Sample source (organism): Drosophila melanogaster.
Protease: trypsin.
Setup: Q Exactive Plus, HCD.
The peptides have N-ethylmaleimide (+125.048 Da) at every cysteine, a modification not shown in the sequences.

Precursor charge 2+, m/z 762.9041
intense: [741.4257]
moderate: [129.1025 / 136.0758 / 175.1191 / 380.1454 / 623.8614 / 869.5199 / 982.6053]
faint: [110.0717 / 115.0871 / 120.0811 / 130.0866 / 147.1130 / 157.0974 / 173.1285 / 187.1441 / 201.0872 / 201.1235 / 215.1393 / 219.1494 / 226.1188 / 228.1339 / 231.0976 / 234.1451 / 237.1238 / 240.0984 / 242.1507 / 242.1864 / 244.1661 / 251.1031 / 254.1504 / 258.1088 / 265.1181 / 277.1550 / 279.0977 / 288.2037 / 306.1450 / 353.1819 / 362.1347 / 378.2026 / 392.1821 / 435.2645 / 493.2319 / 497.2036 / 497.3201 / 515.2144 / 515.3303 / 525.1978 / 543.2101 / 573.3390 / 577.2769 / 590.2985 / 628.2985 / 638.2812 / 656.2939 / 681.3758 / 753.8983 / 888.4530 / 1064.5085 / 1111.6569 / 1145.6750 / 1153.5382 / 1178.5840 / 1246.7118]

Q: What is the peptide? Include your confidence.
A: YDTYLKPEQVLR - 0.99

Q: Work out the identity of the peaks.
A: immonium Y (136.0758), y1 (175.1191), QV internal (228.1339), TY-CO internal (237.1238), EQ-H2O internal (240.0984), LK internal (242.1864), a2 (251.1031), EQ internal (258.1088), TY internal (265.1181), YL internal (277.1550), b2 (279.0977), y2 (288.2037), b3-H2O (362.1347), TYL internal (378.2026), b3 (380.1454), y7(2+) (435.2645), DTYL internal (493.2319), y4-H2O (497.3201), a4 (515.2144), y4 (515.3303), b4-H2O (525.1978), b4 (543.2101), y9(2+) (573.3390), y10(2+) (623.8614), a5 (628.2985), b5-H2O (638.2812), b5 (656.2939), y11(2+) (681.3758), y6 (741.4257), prec-H2O(2+) (753.8983), y7 (869.5199), y8 (982.6053), y9 (1145.6750), y10 (1246.7118)